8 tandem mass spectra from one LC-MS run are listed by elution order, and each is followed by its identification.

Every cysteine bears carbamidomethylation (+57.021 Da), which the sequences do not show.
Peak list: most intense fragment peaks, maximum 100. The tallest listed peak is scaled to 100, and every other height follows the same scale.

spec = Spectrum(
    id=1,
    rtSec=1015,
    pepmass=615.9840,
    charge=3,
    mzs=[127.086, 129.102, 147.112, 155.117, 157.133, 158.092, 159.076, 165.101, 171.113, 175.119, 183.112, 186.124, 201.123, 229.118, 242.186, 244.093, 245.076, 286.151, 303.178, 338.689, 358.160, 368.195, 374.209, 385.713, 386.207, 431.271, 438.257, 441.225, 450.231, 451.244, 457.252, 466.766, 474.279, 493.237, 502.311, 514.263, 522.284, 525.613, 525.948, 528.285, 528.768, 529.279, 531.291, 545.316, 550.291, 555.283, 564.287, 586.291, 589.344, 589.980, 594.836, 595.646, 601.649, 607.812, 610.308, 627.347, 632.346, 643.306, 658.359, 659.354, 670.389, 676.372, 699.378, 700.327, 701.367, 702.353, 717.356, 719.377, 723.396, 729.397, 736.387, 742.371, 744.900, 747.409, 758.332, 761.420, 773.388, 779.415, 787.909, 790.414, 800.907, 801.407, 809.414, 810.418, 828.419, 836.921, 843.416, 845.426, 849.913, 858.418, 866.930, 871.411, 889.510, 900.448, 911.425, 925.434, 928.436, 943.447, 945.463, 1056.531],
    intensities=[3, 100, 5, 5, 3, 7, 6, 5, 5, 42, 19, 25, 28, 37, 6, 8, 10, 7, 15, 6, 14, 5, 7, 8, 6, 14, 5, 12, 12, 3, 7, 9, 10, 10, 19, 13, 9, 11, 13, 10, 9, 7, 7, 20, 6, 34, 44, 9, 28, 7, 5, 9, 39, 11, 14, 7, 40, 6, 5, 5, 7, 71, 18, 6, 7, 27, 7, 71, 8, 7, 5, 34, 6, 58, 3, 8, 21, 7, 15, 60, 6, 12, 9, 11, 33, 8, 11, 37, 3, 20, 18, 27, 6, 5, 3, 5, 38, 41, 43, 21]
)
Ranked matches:
- LDELRDEGKASSAK[+43.0058]QR (confidence 0.99)
Monoisotopic mass: 1844.9341 Da; Cleavages seen: 14 of 15; Order not fixed by the main ion series: L4-R5
Assigned peaks: 158.092 -> y1-NH3+, 159.076 -> internal-AS, 175.119 -> y1+, 186.124 -> internal-GK, 201.123 -> a2+, 229.118 -> b2+, 245.076 -> internal-DE, 286.151 -> y2-NH3+, 303.178 -> y2+, 358.160 -> b3+, 451.244 -> y8-NH3++, 457.252 -> y3-NH3+, 474.279 -> y3+, 514.263 -> internal-DELR, 528.285 -> y4-NH3+, 528.768 -> b9++, 545.316 -> y4+, 555.283 -> b10-H2O++, 564.287 -> b10++, 610.308 -> y11++, 627.347 -> b5+, 632.346 -> y5+, 701.367 -> y6-H2O+, 702.353 -> y6-NH3+, 719.377 -> y6+, 736.387 -> y13-NH3++, 742.371 -> b6+, 744.900 -> y13++, 773.388 -> y7-NH3+, 790.414 -> y7+, 800.907 -> y14-NH3++, 801.407 -> y14-NH3++ iso1, 809.414 -> y14++, 843.416 -> a7+, 858.418 -> y15-NH3++, 866.930 -> y15++, 871.411 -> b7+, 928.436 -> b8+, 1056.531 -> b9+

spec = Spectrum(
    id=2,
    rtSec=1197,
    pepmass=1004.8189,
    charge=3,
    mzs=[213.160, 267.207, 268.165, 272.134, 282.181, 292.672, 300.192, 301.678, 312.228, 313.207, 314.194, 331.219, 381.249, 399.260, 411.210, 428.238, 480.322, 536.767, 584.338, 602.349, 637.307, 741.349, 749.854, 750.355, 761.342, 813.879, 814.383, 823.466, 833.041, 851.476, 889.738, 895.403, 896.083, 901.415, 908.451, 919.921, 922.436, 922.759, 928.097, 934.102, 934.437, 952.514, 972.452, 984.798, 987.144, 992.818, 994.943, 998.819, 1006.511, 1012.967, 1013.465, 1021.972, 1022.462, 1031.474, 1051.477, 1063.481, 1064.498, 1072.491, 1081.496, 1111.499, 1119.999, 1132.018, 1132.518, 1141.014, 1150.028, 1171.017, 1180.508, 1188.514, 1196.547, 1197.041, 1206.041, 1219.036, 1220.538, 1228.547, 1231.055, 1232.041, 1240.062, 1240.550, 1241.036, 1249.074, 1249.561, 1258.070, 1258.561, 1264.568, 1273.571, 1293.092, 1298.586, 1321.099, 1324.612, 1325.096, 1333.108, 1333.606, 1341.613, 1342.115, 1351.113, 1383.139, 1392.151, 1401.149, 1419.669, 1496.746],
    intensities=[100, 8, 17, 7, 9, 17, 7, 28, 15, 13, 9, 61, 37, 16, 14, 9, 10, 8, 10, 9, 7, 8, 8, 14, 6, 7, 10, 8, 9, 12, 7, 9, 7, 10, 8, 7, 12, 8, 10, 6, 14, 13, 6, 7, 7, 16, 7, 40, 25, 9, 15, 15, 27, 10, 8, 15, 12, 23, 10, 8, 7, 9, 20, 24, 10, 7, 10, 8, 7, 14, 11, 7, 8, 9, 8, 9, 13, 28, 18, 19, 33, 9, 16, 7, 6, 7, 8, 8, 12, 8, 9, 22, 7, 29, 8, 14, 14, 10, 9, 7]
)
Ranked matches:
- VLVSVSEHTWTEQPEAESSQADRDRR (confidence 0.90)
Monoisotopic mass: 3011.4333 Da; Cleavages seen: 11 of 25; Order not fixed by the main ion series: V1-L2, S6-E7, W10-Q13, E15-D22, R23-D24
Assigned peaks: 213.160 -> b2+, 272.134 -> internal-DR, 282.181 -> internal-LVS-H2O, 292.672 -> y4-H2O++, 300.192 -> internal-LVS, 301.678 -> y4++, 312.228 -> b3+, 314.194 -> y2-NH3+, 331.219 -> y2+, 381.249 -> b4-H2O+, 399.260 -> b4+, 428.238 -> y3-H2O+, 480.322 -> b5-H2O+, 536.767 -> y9-H2O++, 584.338 -> y4-H2O+, 602.349 -> y4+, 637.307 -> y11-NH3++, 749.854 -> y13-H2O++, 750.355 -> y13-NH3++, 813.879 -> y14-H2O++, 814.383 -> y14-NH3++, 823.466 -> a8+, 851.476 -> b8+, 934.102 -> y24+++, 934.437 -> y24+++ iso1, 952.514 -> b9+, 998.819 -> parent-H2O+++, 1021.972 -> y17-H2O++, 1022.462 -> y17-NH3++, 1072.491 -> y18-H2O++, 1081.496 -> y18++, 1141.014 -> y19-H2O++, 1150.028 -> y19++, 1197.041 -> b22-H2O++, 1206.041 -> b22++, 1249.074 -> y21-H2O++, 1249.561 -> y21-NH3++, 1258.070 -> y21++, 1258.561 -> y21++ iso1, 1273.571 -> y11-NH3+, 1298.586 -> y22-H2O++, 1333.108 -> b24-NH3++, 1333.606 -> b24-NH3++ iso1, 1341.613 -> b24++, 1342.115 -> y23-H2O++, 1351.113 -> y23++, 1392.151 -> y24-NH3++, 1419.669 -> y12+, 1496.746 -> b13+

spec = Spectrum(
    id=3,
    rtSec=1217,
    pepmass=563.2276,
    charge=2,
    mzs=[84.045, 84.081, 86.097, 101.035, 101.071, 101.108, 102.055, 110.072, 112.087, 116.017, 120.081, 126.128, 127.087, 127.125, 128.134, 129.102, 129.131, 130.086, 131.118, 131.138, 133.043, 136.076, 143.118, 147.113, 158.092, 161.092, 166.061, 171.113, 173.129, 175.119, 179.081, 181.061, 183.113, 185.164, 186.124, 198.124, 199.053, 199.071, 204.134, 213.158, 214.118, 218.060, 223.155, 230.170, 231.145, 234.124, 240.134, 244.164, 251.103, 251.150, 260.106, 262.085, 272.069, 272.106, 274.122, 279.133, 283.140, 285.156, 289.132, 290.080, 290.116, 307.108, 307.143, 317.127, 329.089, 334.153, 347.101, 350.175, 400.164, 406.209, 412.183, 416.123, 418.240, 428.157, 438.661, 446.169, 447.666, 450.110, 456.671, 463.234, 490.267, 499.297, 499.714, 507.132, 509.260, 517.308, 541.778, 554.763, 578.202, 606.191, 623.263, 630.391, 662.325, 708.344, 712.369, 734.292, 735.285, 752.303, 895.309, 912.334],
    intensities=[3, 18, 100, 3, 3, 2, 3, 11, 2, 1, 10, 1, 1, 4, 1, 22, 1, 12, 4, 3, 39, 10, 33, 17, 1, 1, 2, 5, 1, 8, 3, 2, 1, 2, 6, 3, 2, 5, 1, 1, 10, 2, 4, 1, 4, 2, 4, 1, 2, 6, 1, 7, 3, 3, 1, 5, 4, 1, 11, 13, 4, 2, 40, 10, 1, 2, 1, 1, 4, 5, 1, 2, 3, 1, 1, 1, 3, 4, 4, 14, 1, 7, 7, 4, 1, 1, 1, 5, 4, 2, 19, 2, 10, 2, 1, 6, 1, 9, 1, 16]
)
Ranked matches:
- [+43.0058]-GICECGVCK (confidence 0.99)
Monoisotopic mass: 1124.4413 Da; Cleavages seen: 8 of 8; Order not fixed by the main ion series: none
Assigned peaks: 84.045 -> immonium E-H2O, 84.081 -> immonium K-NH3, 86.097 -> immonium L/I, 101.035 -> b1+, 101.108 -> immonium K, 102.055 -> immonium E, 129.102 -> y1-H2O+, 130.086 -> y1-NH3+, 133.043 -> immonium C(cam), 147.113 -> y1+, 186.124 -> a2+, 214.118 -> b2+, 218.060 -> internal-CG, 260.106 -> internal-VC, 262.085 -> internal-CE-CO, 272.069 -> internal-CE-H2O, 274.122 -> internal-IC, 289.132 -> y2-H2O+, 290.080 -> internal-CE, 290.116 -> y2-NH3+, 307.143 -> y2+, 317.127 -> internal-CGV, 329.089 -> internal-ECG-H2O, 347.101 -> internal-ECG, 406.209 -> y3+, 446.169 -> internal-ECGV, 447.666 -> y7-H2O++, 450.110 -> internal-CEC, 456.671 -> y7++, 463.234 -> y4+, 507.132 -> internal-CECG, 623.263 -> y5+, 734.292 -> y6-H2O+, 735.285 -> y6-NH3+, 752.303 -> y6+, 895.309 -> y7-NH3+, 912.334 -> y7+

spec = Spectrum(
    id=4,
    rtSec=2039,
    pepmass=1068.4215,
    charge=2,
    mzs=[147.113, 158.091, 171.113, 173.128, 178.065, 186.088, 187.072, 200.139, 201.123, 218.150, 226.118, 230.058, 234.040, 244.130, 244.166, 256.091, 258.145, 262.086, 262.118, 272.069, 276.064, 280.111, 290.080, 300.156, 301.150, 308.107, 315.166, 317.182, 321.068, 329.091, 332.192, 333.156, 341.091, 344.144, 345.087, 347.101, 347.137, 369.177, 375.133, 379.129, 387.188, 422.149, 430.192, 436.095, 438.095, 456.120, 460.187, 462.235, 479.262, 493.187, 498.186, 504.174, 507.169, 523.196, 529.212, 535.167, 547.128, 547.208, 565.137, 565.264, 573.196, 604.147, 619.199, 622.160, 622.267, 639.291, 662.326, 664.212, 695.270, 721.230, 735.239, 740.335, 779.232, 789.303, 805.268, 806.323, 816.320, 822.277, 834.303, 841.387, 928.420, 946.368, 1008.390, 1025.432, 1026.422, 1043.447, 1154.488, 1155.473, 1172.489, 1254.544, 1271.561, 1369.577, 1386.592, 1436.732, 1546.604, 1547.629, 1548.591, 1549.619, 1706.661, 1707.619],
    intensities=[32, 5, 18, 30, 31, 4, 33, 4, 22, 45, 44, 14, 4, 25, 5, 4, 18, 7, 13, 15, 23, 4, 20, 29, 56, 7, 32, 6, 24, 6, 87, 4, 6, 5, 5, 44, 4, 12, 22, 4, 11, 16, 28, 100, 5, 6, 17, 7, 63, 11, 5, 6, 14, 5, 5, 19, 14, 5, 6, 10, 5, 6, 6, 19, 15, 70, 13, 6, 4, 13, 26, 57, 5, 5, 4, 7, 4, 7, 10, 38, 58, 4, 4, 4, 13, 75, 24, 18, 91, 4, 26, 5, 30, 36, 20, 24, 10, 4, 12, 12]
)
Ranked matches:
- [+43.0058]-SLGECCDVEDSTTCFNAK (confidence 0.99)
Monoisotopic mass: 2134.8242 Da; Cleavages seen: 16 of 17; Order not fixed by the main ion series: S1-L2
Assigned peaks: 147.113 -> y1+, 158.091 -> internal-NA-CO, 171.113 -> internal-LG, 186.088 -> internal-NA, 187.072 -> internal-GE, 200.139 -> y2-H2O+, 201.123 -> y2-NH3+, 218.150 -> y2+, 226.118 -> b2-H2O+, 244.130 -> b2+, 262.086 -> internal-TC, 262.118 -> internal-FN, 272.069 -> internal-EC-H2O, 276.064 -> internal-CD, 280.111 -> internal-CF-CO, 290.080 -> internal-EC, 300.156 -> internal-LGE, 301.150 -> b3+, 308.107 -> internal-CF, 315.166 -> y3-NH3+, 321.068 -> internal-CC, 329.091 -> internal-GEC-H2O, 332.192 -> y3+, 333.156 -> internal-FNA, 344.144 -> internal-DVE, 347.101 -> internal-GEC, 375.133 -> internal-CDV, 422.149 -> internal-CFN, 430.192 -> b4+, 436.095 -> internal-CCD, 460.187 -> internal-LGEC, 462.235 -> y4-NH3+, 479.262 -> y4+, 493.187 -> internal-CFNA, 504.174 -> internal-CDVE, 523.196 -> internal-TCFN, 535.167 -> internal-CCDV, 565.137 -> internal-ECCD, 622.267 -> y5-NH3+, 639.291 -> y5+, 740.335 -> y6+, 841.387 -> y7+, 928.420 -> y8+, 1025.432 -> y9-H2O+, 1026.422 -> y9-NH3+, 1043.447 -> y9+, 1154.488 -> y10-H2O+, 1155.473 -> y10-NH3+, 1172.489 -> y10+, 1254.544 -> y11-NH3+, 1271.561 -> y11+, 1386.592 -> y12+, 1546.604 -> y13+, 1706.661 -> y14+

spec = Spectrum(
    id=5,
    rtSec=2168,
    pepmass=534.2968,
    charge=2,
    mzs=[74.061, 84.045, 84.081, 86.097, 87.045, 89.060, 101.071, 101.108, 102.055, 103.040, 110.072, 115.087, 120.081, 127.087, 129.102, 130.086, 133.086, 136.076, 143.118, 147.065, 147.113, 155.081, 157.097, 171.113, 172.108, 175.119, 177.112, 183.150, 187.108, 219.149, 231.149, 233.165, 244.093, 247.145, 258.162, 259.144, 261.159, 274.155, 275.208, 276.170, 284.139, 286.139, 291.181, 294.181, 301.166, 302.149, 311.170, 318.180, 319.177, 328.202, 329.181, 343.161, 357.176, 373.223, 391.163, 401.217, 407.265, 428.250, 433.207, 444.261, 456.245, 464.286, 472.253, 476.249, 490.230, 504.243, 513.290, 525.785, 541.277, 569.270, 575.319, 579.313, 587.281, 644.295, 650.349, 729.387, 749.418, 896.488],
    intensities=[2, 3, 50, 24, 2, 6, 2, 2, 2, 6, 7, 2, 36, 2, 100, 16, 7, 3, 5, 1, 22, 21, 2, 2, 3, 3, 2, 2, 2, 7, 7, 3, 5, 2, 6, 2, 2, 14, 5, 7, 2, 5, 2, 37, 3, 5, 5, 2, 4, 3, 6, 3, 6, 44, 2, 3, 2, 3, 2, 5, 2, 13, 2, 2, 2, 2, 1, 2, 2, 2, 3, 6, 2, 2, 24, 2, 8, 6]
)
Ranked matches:
- [+43.0058]-KFVADGIFK (confidence 0.99)
Monoisotopic mass: 1066.5811 Da; Cleavages seen: 8 of 8; Order not fixed by the main ion series: none
Assigned peaks: 84.081 -> immonium K-NH3, 86.097 -> immonium L/I, 101.108 -> immonium K, 120.081 -> immonium F, 129.102 -> y1-H2O+, 130.086 -> y1-NH3+, 147.113 -> y1+, 172.108 -> b1+, 244.093 -> internal-ADG, 276.170 -> y2-H2O+, 286.139 -> internal-VAD, 291.181 -> a2+, 294.181 -> y2+, 301.166 -> b2-H2O+, 302.149 -> b2-NH3+, 318.180 -> internal-FVA, 319.177 -> b2+, 343.161 -> internal-VADG, 357.176 -> internal-ADGI, 401.217 -> b3-NH3+, 407.265 -> y3+, 433.207 -> internal-FVAD, 464.286 -> y4+, 472.253 -> b4-NH3+, 525.785 -> parent-NH3++, 579.313 -> y5+, 587.281 -> b5-NH3+, 650.349 -> y6+, 749.418 -> y7+, 896.488 -> y8+

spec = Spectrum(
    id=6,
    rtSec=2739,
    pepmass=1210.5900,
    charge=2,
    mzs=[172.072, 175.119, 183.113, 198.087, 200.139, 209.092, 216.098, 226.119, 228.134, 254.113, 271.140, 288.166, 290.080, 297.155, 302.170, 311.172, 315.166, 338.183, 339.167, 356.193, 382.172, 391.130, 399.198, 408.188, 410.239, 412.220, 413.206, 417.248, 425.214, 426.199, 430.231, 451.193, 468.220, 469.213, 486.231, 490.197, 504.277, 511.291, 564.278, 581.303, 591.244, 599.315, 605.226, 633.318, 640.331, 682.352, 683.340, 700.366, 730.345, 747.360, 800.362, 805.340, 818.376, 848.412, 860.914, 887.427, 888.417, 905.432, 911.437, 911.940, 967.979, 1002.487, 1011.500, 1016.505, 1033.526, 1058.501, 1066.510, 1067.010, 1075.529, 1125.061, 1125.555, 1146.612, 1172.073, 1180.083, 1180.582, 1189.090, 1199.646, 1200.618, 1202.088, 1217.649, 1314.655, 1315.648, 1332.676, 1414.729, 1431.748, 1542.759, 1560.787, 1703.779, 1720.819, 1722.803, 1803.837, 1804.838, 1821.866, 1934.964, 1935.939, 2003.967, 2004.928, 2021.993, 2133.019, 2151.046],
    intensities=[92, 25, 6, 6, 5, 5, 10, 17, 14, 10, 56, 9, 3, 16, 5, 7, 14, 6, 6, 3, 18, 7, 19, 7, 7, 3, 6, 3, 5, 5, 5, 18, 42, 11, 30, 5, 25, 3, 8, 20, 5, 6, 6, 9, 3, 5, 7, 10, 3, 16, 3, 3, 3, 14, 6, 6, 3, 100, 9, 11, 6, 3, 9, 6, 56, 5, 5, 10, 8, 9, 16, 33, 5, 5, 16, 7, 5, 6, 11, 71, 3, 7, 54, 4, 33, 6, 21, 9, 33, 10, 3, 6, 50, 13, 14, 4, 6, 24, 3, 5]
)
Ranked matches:
- [+43.0058]-QVQSLTCEVDALKGTNESLER (confidence 0.99)
Monoisotopic mass: 2419.1649 Da; Cleavages seen: 19 of 20; Order not fixed by the main ion series: L19-E20
Assigned peaks: 172.072 -> b1+, 175.119 -> y1+, 198.087 -> internal-QS-H2O, 200.139 -> internal-VQ-CO, 216.098 -> internal-QS, 228.134 -> internal-VQ, 254.113 -> b2-NH3+, 271.140 -> b2+, 290.080 -> internal-CE, 297.155 -> internal-VQS-H2O, 302.170 -> internal-SLT, 315.166 -> internal-VQS, 382.172 -> b3-NH3+, 391.130 -> internal-TCE, 399.198 -> b3+, 417.248 -> y3+, 430.231 -> internal-QSLT, 468.220 -> b4-H2O+, 486.231 -> b4+, 490.197 -> internal-TCEV, 504.277 -> y4+, 581.303 -> b5-H2O+, 599.315 -> b5+, 633.318 -> y5+, 682.352 -> b6-H2O+, 683.340 -> b6-NH3+, 700.366 -> b6+, 730.345 -> y6-NH3+, 747.360 -> y6+, 848.412 -> y7+, 860.914 -> y15++, 887.427 -> y8-H2O+, 905.432 -> y8+, 911.437 -> y16++, 911.940 -> y16++ iso1, 967.979 -> y17++, 1011.500 -> y18++, 1016.505 -> y9-NH3+, 1033.526 -> y9+, 1066.510 -> y19-H2O++, 1067.010 -> y19-NH3++, 1075.529 -> y19++, 1125.061 -> y20++, 1125.555 -> y20++ iso1, 1146.612 -> y10+, 1199.646 -> y11-H2O+, 1200.618 -> y11-NH3+, 1202.088 -> parent-NH3++, 1217.649 -> y11+, 1314.655 -> y12-H2O+, 1315.648 -> y12-NH3+, 1332.676 -> y12+, 1414.729 -> y13-NH3+, 1431.748 -> y13+, 1560.787 -> y14+, 1703.779 -> y15-NH3+, 1720.819 -> y15+, 1804.838 -> y16-NH3+, 1821.866 -> y16+, 1934.964 -> y17+, 2021.993 -> y18+, 2133.019 -> y19-NH3+

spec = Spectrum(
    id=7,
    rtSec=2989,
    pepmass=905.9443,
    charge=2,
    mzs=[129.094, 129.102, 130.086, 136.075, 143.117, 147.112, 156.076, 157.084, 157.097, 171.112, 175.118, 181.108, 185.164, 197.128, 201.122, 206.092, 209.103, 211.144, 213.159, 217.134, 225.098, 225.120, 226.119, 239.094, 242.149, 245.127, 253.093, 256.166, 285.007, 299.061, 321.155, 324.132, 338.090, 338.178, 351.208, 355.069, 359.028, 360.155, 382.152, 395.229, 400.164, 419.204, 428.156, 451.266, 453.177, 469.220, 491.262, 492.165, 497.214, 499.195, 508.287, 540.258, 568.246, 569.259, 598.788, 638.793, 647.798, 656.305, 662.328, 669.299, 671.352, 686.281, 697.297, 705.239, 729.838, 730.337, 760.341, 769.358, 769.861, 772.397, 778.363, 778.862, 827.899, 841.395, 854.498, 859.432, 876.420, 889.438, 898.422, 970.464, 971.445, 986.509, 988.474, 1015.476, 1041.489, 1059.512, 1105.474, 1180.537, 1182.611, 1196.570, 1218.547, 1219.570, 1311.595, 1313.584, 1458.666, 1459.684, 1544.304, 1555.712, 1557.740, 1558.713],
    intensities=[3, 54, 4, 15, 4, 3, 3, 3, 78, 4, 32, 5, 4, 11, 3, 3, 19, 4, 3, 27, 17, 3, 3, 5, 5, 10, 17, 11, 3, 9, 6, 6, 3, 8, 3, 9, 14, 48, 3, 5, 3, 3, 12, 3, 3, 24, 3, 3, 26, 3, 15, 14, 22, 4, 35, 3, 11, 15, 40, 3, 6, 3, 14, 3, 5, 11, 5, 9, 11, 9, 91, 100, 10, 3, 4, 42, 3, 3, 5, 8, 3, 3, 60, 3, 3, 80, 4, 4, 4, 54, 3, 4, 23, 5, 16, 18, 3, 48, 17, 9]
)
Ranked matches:
- [+43.0058]-LVPFDHAESTYGLYR (confidence 0.99)
Monoisotopic mass: 1809.8686 Da; Cleavages seen: 14 of 14; Order not fixed by the main ion series: none
Assigned peaks: 129.102 -> a1+, 136.075 -> immonium Y, 143.117 -> internal-GL-CO, 157.097 -> b1+, 171.112 -> internal-GL, 175.118 -> y1+, 181.108 -> internal-HA-CO, 197.128 -> internal-VP, 209.103 -> internal-HA, 217.134 -> internal-PF-CO, 225.098 -> internal-DH-CO, 245.127 -> internal-PF, 253.093 -> internal-DH, 256.166 -> b2+, 321.155 -> y2-NH3+, 324.132 -> internal-DHA, 338.178 -> y2+, 360.155 -> internal-PFD, 400.164 -> internal-FDH, 451.266 -> y3+, 491.262 -> y4-NH3+, 497.214 -> internal-PFDH, 508.287 -> y4+, 598.788 -> y10++, 656.305 -> y11++, 671.352 -> y5+, 697.297 -> internal-PFDHAE, 729.838 -> y12++, 769.358 -> y13-H2O++, 769.861 -> y13-H2O++ iso1, 772.397 -> y6+, 778.363 -> y13++, 778.862 -> y13++ iso1, 827.899 -> y14++, 859.432 -> y7+, 970.464 -> y8-H2O+, 971.445 -> y8-NH3+, 988.474 -> y8+, 1059.512 -> y9+, 1196.570 -> y10+, 1311.595 -> y11+, 1458.666 -> y12+, 1555.712 -> y13+

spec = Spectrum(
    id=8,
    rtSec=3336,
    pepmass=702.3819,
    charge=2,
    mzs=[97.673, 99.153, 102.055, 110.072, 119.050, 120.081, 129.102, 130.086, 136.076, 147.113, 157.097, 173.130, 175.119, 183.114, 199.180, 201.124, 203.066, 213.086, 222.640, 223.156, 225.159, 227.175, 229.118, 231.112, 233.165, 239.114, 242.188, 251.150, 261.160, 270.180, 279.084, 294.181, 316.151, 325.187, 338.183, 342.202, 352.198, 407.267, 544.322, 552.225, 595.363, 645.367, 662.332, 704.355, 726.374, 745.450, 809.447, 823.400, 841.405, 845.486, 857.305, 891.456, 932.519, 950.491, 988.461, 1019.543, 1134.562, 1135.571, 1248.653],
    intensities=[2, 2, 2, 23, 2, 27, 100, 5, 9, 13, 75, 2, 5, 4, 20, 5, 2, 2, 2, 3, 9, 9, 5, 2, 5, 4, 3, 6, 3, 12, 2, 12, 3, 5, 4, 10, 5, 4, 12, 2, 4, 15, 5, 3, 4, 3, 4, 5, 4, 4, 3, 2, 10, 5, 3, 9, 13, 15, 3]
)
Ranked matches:
- [+43.0058]-LLDSSTVTHLFK (confidence 0.99)
Monoisotopic mass: 1402.7456 Da; Cleavages seen: 10 of 11; Order not fixed by the main ion series: T6-V7
Assigned peaks: 110.072 -> immonium H, 120.081 -> immonium F, 129.102 -> a1+, 130.086 -> y1-NH3+, 147.113 -> y1+, 157.097 -> b1+, 173.130 -> internal-TV-CO, 183.114 -> internal-TV-H2O, 201.124 -> internal-TV, 203.066 -> internal-DS, 223.156 -> internal-HL-CO, 229.118 -> internal-LD, 233.165 -> internal-LF-CO, 239.114 -> internal-TH, 242.188 -> a2+, 251.150 -> internal-HL, 261.160 -> internal-LF, 270.180 -> b2+, 294.181 -> y2+, 316.151 -> internal-LDS, 338.183 -> internal-VTH, 352.198 -> internal-THL, 407.267 -> y3+, 544.322 -> y4+, 645.367 -> y5+, 845.486 -> y7+, 932.519 -> y8+, 1019.543 -> y9+, 1134.562 -> y10+, 1135.571 -> y10+ iso1

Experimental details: Sample origin: Homo sapiens. Recorded for this sample: material: lung tissue; clinical group: adjacent non-tumor lung; method: label-free LC-MS/MS, Q Exactive, basic reversed-phase fractionation; fraction: bRPLC fraction 12. Peptides were generated by digestion with trypsin. Precursor fragmentation: HCD.